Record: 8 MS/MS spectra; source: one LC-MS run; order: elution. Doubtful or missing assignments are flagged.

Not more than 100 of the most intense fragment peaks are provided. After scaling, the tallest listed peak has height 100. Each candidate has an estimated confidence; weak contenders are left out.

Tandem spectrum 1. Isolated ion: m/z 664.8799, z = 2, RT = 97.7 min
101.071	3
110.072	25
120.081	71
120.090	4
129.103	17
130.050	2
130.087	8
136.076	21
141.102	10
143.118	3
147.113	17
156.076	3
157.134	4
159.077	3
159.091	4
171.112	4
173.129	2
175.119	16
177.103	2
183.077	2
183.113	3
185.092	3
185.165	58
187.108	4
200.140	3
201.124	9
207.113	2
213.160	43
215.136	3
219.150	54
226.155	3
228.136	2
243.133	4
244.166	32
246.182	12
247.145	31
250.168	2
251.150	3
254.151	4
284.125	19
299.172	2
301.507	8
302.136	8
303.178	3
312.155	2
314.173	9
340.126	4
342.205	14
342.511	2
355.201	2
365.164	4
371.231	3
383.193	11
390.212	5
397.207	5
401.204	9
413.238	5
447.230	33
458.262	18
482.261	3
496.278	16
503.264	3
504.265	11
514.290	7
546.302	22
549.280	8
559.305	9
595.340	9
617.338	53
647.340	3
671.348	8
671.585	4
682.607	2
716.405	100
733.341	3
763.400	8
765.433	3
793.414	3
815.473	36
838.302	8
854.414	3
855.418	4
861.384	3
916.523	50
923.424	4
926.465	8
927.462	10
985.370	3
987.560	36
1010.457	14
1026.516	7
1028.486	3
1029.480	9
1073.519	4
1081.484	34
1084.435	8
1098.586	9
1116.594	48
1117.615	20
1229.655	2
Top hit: VLQ[+0.9840]ATVVAVGSGAR (prob. 0.99)
Bond coverage: 11 of 13; Residues whose order the peaks leave open: V1-L2, G12-A13
Fragment assignments:
internal VA-CO 143.118
internal VA 171.112
internal TV-CO 173.129
y_1 175.119
internal TV-H2O 183.113
a_2 185.165
internal TV 201.124
b_2 213.160
internal AVG 228.136
internal LQ[+0.9840] 243.133
internal Q[+0.9840]AT-H2O 284.125
internal Q[+0.9840]AT 302.136
y_3 303.178
internal LQ[+0.9840]A 314.173
b_3 342.205
internal ATVV 371.231
y_4 390.212
internal Q[+0.9840]ATV 401.204
b_4 413.238
y_5 447.230
b_5-H2O 496.278
b_5 514.290
y_6 546.302
b_6-H2O 595.340
y_7 617.338
y_8 716.405
y_9 815.473
y_10 916.523
y_11 987.560
y_12-H2O 1098.586
y_12 1116.594

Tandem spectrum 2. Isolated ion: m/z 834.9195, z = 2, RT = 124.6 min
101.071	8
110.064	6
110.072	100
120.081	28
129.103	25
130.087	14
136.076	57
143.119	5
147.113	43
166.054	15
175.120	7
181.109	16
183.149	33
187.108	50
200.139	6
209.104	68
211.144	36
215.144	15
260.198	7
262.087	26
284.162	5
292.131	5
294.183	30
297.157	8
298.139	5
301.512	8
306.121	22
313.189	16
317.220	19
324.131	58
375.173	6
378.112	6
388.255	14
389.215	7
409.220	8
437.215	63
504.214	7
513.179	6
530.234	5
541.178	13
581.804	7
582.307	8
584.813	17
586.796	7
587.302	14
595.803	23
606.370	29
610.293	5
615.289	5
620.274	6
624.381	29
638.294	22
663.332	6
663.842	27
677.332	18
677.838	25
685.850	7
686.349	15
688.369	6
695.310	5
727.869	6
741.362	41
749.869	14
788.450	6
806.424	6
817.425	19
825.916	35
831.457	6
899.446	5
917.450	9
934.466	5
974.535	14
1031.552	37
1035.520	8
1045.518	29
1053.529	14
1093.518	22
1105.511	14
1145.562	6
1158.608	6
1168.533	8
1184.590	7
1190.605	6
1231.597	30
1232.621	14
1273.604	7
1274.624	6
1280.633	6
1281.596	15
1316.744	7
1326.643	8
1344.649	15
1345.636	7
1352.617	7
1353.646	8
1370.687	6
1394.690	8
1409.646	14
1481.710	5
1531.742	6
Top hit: GLGDTGHGWSEALAGIK (prob. 0.99)
Bond coverage: 11 of 16; Residues whose order the peaks leave open: G3-D4, T5-G6, S10-L13
Fragment assignments:
H immonium 110.072
y_1-H2O 129.103
y_1-NH3 130.087
a_2 143.119
y_1 147.113
a_3 200.139
y_2 260.198
internal ALAG 313.189
y_3 317.220
y_4 388.255
y_11++ 584.813
a_7 610.293
b_7-H2O 620.274
b_7 638.294
y_13++ 663.842
b_8 695.310
y_15-NH3++ 741.362
y_15++ 749.869
y_8 788.450
y_16++ 806.424
p-H2O++ 825.916
y_9 974.535
y_10 1031.552
b_13 1281.596
b_14 1352.617
b_15 1409.646
y_15-NH3 1481.710

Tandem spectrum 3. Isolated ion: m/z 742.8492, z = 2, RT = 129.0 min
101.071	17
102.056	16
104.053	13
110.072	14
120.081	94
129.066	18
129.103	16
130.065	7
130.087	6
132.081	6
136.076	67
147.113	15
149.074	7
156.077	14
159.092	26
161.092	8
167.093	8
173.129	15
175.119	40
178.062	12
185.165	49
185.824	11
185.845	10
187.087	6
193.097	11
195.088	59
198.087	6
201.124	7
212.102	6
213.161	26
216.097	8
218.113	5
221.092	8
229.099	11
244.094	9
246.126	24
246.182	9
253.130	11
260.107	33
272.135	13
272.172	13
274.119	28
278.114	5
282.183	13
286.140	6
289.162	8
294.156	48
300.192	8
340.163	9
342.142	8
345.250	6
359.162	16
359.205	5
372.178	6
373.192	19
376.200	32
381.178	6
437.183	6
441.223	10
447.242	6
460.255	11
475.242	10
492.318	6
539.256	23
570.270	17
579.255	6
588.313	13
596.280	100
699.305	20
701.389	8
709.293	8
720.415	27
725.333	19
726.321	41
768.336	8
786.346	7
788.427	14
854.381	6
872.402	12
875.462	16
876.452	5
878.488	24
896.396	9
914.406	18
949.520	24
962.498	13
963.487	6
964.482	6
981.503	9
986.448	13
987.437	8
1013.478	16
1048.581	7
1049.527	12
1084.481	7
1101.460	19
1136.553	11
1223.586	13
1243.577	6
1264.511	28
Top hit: VC[+57.0215]LLGC[+57.0215]GVSTGYGAA (prob. 0.75)
Fragment assignments:
Y immonium 136.076
y_2 161.092
y_3 218.113
b_2 260.107
b_3 373.192
y_4 381.178
y_6 539.256

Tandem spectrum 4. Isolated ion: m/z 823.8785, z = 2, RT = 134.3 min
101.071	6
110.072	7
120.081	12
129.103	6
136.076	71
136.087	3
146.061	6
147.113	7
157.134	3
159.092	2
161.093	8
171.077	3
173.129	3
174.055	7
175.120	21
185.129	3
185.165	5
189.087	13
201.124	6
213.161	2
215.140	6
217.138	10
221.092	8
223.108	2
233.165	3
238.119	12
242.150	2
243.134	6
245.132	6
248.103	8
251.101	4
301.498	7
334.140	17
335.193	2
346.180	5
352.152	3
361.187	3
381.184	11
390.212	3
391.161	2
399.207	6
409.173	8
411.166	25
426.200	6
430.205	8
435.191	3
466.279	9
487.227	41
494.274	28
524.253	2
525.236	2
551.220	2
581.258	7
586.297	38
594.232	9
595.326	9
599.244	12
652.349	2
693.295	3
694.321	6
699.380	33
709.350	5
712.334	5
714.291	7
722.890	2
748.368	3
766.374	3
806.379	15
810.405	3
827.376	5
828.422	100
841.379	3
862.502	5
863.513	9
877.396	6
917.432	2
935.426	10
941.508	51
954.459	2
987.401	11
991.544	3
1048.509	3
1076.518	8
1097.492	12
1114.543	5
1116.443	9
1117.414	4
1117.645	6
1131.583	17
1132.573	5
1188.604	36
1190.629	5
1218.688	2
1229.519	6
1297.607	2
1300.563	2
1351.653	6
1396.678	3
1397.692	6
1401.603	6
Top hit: no peptide assigned

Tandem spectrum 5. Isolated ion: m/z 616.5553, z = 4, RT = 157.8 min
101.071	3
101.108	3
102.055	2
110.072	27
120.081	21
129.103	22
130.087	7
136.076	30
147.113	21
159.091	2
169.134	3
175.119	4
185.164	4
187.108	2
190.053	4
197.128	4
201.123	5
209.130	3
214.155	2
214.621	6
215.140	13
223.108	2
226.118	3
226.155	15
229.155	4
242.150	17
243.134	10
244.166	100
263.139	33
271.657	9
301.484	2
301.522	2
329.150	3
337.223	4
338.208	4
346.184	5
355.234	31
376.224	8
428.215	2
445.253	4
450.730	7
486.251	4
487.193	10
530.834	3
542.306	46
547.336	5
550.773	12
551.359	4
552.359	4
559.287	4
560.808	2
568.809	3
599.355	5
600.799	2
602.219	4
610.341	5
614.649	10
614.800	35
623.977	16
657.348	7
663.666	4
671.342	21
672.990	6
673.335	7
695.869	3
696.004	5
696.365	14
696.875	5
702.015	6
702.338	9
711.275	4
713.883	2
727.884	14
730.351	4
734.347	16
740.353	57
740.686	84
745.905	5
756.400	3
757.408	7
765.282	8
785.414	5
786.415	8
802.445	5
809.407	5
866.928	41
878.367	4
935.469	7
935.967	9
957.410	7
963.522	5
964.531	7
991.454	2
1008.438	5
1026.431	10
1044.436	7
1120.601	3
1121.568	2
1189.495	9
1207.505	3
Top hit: RRDELTEAEQIIYDHFSDPK via the M+1 peak (prob. 0.99)
Bond coverage: 14 of 19; Residues whose order the peaks leave open: R1-D3, E4-E7
Fragment assignments:
Q immonium 101.071
K immonium 101.108
E immonium 102.055
H immonium 110.072
F immonium 120.081
y_1-H2O 129.103
y_1-NH3 130.087
Y immonium 136.076
y_1 147.113
internal LT-H2O 197.128
internal QI-CO 214.155
b_3++ 214.621
internal LT 215.140
y_2-H2O 226.155
internal QI 242.150
internal EL 243.134
y_2 244.166
internal QII 355.234
y_4-H2O 428.215
b_7++ 450.730
b_8++ 486.251
internal DHFS 487.193
b_9++ 550.773
b_10++ 614.800
b_15+++ 623.977
b_11++ 671.342
b_16+++ 672.990
y_11-NH3++ 673.335
b_17+++ 702.015
b_12++ 727.884
y_6 730.351
b_18+++ 740.353
b_18+++ isotope 740.686
b_13++ 809.407
b_14++ 866.928
b_15++ 935.469
b_15++ isotope 935.967
y_8 1008.438

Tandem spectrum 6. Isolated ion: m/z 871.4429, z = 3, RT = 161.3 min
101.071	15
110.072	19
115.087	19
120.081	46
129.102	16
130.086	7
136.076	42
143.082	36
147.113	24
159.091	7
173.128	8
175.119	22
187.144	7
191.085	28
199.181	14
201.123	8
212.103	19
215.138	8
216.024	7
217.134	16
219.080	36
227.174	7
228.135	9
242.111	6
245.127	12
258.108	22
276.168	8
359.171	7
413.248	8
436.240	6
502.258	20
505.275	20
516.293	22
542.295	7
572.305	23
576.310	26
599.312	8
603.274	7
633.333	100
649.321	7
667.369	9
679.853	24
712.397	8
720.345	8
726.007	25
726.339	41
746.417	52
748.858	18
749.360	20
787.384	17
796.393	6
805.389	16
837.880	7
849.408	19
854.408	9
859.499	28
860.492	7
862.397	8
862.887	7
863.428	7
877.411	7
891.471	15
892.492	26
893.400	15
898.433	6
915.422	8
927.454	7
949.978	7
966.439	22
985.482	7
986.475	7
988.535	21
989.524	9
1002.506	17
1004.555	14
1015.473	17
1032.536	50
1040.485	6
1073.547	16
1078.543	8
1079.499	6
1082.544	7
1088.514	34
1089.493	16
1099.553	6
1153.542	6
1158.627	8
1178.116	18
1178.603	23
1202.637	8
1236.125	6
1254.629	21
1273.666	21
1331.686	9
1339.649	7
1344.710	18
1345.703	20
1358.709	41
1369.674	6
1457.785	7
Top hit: AADPNFVM[+15.9949]GHVIAN[+0.9840]GLELIGAGSSVR (prob. 0.95)
Bond coverage: 12 of 25; Residues whose order the peaks leave open: P4-V11, N14-L16, G22-V25
Fragment assignments:
H immonium 110.072
a_2 115.087
F immonium 120.081
b_2 143.082
y_1 175.119
b_3 258.108
internal PNF 359.171
y_5 505.275
y_6 576.310
y_7 633.333
y_8 746.417
y_9 859.499
b_17++ 877.411
y_10 988.535
y_23++ 1178.116
y_13 1273.666
b_13 1339.649
y_14 1344.710
y_14 isotope 1345.703
y_15 1457.785

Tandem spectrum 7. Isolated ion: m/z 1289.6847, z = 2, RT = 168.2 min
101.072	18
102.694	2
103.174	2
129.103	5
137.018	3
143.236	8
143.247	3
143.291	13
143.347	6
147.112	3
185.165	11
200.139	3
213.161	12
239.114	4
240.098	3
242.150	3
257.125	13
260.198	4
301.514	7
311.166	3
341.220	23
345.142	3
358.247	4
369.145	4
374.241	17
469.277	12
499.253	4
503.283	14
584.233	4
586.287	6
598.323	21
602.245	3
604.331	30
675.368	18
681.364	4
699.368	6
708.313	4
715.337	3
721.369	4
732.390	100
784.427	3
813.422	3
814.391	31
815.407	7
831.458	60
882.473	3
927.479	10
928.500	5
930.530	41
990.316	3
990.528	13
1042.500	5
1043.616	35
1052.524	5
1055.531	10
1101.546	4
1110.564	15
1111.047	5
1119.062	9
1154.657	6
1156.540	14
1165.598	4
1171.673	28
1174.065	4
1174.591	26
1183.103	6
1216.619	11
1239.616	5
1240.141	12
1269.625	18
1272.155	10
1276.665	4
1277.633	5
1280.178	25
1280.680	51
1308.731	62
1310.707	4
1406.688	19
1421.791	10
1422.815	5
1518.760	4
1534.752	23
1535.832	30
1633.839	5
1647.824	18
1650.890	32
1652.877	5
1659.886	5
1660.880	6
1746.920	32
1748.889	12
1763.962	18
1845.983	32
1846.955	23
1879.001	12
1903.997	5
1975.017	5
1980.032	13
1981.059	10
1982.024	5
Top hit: VLQQETDIDNIHQLVVGATENIK via the M+1 peak (prob. 0.99)
Bond coverage: 21 of 22; Residues whose order the peaks leave open: V1-L2
Fragment assignments:
Q immonium 101.072
y_1-H2O 129.103
y_1 147.112
a_2 185.165
b_2 213.161
internal LQ 242.150
internal QQ 257.125
y_2 260.198
b_3 341.220
internal TEN 345.142
y_3 374.241
b_4 469.277
internal LQQE 499.253
y_4 503.283
b_5 598.323
y_5 604.331
y_6 675.368
b_6-H2O 681.364
b_6 699.368
y_7 732.390
b_7 814.391
b_14-H2O++ 815.407
y_8 831.458
y_16++ 882.473
b_8 927.479
y_9 930.530
y_18++ 990.528
b_9 1042.500
y_10 1043.616
y_20-NH3++ 1110.564
y_20++ 1119.062
y_11-NH3 1154.657
b_10 1156.540
y_11 1171.673
y_21-NH3++ 1174.591
y_21++ 1183.103
b_11 1269.625
p-H2O++ 1280.178
p-NH3++ 1280.680
y_12 1308.731
b_12 1406.688
y_13 1421.791
b_13 1534.752
y_14 1535.832
y_15-NH3 1633.839
b_14 1647.824
y_15 1650.890
b_15 1746.920
y_16 1763.962
b_16 1845.983
y_17 1879.001
y_18 1980.032

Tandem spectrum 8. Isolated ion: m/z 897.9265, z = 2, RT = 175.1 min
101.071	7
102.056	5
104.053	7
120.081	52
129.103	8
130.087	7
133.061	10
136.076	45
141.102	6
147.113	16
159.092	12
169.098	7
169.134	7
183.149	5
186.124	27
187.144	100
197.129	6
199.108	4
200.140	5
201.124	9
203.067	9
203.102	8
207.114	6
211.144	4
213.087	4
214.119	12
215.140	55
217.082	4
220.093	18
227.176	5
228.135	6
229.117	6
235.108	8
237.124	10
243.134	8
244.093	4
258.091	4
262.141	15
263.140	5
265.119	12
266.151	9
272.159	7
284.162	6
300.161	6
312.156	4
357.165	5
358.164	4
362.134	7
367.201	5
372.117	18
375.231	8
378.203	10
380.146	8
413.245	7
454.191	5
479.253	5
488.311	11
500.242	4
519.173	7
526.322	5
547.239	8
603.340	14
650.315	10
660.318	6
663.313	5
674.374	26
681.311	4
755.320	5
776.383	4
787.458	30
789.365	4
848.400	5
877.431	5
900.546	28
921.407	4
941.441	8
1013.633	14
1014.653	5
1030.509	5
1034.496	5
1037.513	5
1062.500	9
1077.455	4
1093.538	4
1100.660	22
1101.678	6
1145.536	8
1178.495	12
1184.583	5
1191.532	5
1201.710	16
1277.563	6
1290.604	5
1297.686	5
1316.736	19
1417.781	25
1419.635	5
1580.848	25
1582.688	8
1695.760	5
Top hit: MGMNIIEQLDPVSFSN (prob. 0.90)
Bond coverage: 8 of 15; Residues whose order the peaks leave open: M1-I5, Q8-L9, P11-V12, S13-F14
Fragment assignments:
Q immonium 101.071
E immonium 102.056
M immonium 104.053
F immonium 120.081
y_1 133.061
y_2-NH3 203.067
y_2 220.093
y_4 454.191
b_5 547.239
y_6 650.315
b_6 660.318
b_7 789.365
b_9 1030.509
b_10 1145.536

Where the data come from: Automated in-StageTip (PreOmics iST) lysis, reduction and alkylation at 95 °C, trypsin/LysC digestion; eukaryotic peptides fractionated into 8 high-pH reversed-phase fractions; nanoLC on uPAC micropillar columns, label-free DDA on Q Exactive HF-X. Sample conditions: organism: Gallus gallus; fraction: high-pH fraction 7. Protease: trypsin. Which fragmentation method? HCD.